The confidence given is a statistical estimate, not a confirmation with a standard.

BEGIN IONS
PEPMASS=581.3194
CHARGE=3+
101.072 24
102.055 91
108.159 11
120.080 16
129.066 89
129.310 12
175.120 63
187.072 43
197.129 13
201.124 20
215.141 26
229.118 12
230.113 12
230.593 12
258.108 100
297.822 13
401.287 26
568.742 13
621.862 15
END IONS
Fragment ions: y1 +R at 175.120 | y3 +II at 401.287 | y11^2 at 621.862 | b2 +AG at 129.066 | b3 +E at 258.108 | a2 at 101.072 | a3 at 230.113 | int GE at 187.072 | int EV-CO at 201.124 | int EV at 229.118 | E immonium at 102.055
Sequence: AGEIEVAESAIRDIIR (very likely)
Modified residues: none | Molecular formula: C74H128N22O26 | Calculated mass: 1740.9370 Da | Mass error: -0.4 ppm | Matched intensity: 81% | Cleavages seen: 5 of 15 | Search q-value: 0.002

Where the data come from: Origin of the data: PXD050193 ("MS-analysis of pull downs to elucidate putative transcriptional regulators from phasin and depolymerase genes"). Source organism: Cupriavidus necator H16. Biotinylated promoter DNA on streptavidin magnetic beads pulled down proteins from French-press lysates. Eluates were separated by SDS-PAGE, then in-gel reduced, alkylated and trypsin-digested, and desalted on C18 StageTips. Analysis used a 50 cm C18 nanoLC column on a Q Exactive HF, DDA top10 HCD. Experimental condition: strain: Re2058/pCB113 (derived from H16); material: promoter pull-down eluate from crude protein extract; medium: mineral salts medium with canola oil and urea; treatment: promoter DNA pull-down. Protease: trypsin. The peptides were measured on Q Exactive HF. Where isotope peaks gave a fragment's charge, it was converted to its singly charged m/z.